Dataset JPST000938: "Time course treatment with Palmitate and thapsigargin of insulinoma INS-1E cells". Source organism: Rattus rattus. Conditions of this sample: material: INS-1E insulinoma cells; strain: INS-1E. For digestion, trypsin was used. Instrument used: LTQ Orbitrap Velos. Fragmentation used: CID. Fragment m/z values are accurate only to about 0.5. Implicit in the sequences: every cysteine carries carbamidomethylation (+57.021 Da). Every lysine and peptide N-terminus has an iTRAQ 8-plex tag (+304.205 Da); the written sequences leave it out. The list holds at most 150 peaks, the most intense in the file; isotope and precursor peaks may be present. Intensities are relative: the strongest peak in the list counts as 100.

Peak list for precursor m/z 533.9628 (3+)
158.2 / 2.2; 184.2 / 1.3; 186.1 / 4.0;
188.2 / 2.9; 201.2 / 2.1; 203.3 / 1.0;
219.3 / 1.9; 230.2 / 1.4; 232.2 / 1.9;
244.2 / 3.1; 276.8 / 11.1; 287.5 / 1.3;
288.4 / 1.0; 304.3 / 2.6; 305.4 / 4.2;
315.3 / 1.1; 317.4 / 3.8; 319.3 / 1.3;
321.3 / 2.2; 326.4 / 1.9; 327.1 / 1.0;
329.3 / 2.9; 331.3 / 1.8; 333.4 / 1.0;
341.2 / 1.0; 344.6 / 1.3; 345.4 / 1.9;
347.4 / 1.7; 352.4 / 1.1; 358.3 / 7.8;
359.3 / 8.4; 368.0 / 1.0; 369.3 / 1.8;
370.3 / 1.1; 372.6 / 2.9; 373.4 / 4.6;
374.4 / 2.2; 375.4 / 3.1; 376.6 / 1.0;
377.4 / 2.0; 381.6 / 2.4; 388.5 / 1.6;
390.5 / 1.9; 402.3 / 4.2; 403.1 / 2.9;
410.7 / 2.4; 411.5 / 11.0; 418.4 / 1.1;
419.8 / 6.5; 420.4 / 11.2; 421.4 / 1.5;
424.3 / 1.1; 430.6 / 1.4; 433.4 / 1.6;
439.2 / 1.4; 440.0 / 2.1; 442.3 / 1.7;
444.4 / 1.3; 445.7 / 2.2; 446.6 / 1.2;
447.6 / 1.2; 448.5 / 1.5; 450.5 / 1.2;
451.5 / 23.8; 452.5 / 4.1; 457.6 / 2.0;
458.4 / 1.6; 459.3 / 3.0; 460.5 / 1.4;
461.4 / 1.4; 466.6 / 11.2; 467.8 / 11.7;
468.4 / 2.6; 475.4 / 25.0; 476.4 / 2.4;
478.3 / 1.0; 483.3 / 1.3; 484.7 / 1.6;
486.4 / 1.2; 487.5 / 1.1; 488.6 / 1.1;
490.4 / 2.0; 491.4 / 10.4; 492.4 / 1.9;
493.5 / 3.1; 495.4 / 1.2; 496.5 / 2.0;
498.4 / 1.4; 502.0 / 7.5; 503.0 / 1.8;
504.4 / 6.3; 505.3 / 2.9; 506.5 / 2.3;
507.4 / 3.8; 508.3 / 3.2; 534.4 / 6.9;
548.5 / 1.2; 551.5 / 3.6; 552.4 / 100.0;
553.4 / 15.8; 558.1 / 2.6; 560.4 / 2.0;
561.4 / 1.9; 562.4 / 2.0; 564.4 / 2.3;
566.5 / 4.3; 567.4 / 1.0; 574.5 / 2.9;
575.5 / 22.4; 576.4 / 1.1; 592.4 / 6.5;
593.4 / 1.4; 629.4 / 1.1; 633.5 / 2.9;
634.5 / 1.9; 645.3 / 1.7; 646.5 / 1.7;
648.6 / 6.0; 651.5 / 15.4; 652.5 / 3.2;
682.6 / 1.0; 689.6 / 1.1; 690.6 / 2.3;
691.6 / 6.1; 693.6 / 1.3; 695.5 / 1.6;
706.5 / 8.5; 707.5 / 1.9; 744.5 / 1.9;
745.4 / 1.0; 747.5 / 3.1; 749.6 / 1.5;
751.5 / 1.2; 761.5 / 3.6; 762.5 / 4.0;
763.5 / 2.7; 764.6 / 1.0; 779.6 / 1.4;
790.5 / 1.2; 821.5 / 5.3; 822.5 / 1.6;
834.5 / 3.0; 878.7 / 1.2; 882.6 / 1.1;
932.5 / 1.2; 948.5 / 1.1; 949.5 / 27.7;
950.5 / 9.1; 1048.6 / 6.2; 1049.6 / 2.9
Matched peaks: {"552.4": "y2", "949.5": "b6", "475.4": "b6²⁺", "451.5": "y1", "575.5": "b8²⁺", "553.4": "y2+i", "651.5": "y3", "420.4": "b1", "466.6": "b6-H2O²⁺", "276.8": "y2²⁺", "411.5": "b5²⁺", "491.4": "b2", "950.5": "b6+i", "706.5": "b4", "592.4": "b3", "1048.6": "b7", "821.5": "b5", "452.5": "y1+i", "652.5": "y3+i", "633.5": "y3-H2O", "1049.6": "b7+i", "564.4": "a3", "707.5": "b4+i", "492.4": "b2+i", "822.5": "b5+i", "421.4": "b1+i", "593.4": "b3+i"}
Interpretation: DATNDQVTK
Match probability: 99%
Close rivals: none found
Mods: only the fixed ones; Monoisotopic mass: 1598.8725 Da; Error: -3.7 ppm; Backbone bonds with an ion: 8 of 8; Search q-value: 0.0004